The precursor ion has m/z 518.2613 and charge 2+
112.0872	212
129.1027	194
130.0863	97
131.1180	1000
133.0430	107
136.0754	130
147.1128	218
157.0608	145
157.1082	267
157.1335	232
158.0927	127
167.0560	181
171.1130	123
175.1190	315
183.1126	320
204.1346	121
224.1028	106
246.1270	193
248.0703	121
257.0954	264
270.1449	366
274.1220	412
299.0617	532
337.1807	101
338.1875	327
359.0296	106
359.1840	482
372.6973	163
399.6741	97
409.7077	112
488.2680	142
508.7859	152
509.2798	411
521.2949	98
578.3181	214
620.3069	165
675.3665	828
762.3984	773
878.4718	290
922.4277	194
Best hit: LC(cam)SPGSSSIK (99%)
Modifications: carbamidomethylation on C2 | Molecular formula: C42H74N12O16S | Calculated mass: 1034.5066 Da | Precursor error: +1.4 ppm | Explained intensity: 37% | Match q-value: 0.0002 | Species: Salmo salar | Order not shown by the fragments: S6-I9
Fragment ions:
112.0872	212 ?
129.1027	194 y1-18
130.0863	97 y1-17
131.1180	1000 ?
133.0430	107 C(cam) immonium
136.0754	130 ?
147.1128	218 y1
157.0608	145 ?
157.1082	267 ?
157.1335	232 ?
158.0927	127 ?
167.0560	181 ?
171.1130	123 ?
175.1190	315 ?
183.1126	320 ?
204.1346	121 ?
224.1028	106 ?
246.1270	193 a2
248.0703	121 ?
257.0954	264 ?
270.1449	366 ?
274.1220	412 b2
299.0617	532 ?
337.1807	101 ?
338.1875	327 y7^2+
359.0296	106 ?
359.1840	482 ?
372.6973	163 y8-18^2+
399.6741	97 ?
409.7077	112 ?
488.2680	142 ?
508.7859	152 ?
509.2798	411 ?
521.2949	98 y5
578.3181	214 y6
620.3069	165 ?
675.3665	828 y7
762.3984	773 y8
878.4718	290 ?
922.4277	194 y9

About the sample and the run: In terms of species, the sample is from Salmo salar. Experimental condition: material: blood serum. Digestion was done with trypsin. Instrument = Q Exactive; fragmentation = HCD.